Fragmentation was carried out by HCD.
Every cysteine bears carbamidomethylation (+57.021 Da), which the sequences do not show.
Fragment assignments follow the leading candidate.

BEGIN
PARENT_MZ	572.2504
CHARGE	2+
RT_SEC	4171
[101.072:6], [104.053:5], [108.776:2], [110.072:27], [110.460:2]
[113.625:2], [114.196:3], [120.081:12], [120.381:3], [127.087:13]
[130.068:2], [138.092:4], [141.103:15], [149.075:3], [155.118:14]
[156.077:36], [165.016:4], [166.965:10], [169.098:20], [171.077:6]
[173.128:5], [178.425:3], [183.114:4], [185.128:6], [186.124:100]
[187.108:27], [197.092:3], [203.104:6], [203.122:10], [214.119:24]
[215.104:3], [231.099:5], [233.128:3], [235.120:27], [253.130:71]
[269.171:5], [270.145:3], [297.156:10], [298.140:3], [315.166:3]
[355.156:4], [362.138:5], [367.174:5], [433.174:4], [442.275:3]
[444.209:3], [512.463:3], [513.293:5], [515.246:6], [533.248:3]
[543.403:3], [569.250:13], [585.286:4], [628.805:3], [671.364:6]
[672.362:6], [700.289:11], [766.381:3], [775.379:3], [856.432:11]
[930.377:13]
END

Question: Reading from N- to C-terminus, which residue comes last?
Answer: Histidine (H).

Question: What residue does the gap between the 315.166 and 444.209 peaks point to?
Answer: The distance between the peaks is 129.043, which fits the residue mass of glutamate (E), 129.043.

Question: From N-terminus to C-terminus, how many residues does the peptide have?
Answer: The peptide is 10 residues long.

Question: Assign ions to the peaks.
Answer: 186.124 is a2, 253.130 is y2, 156.077 is y1, 235.120 is y2-18, 110.072 is immonium H, 214.119 is b2, 930.377 is y8, 569.250 is y5, 700.289 is y6, 297.156 is b3-18, 203.104 is TE-28 internal, 104.053 is immonium M, 231.099 is TE internal, 362.138 is TEM internal, 367.174 is y3, 433.174 is TEMA internal, 298.140 is b3-17, 197.092 is b2-17, 444.209 is b4, 315.166 is b3

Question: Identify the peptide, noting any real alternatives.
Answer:
1) NVTEMAMNPH - 99%

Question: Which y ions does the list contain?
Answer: y1, y2, y3, y5, y6 and y8.

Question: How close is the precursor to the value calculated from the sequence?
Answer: The theoretical value, m/z 572.2497, yields a relative error of +1.2 ppm.

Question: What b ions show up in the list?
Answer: b2, b3 and b4.

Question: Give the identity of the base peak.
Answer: m/z: 186.124 | Ion: a2 | Description: the first 2 residues (NV), charge 1+, minus CO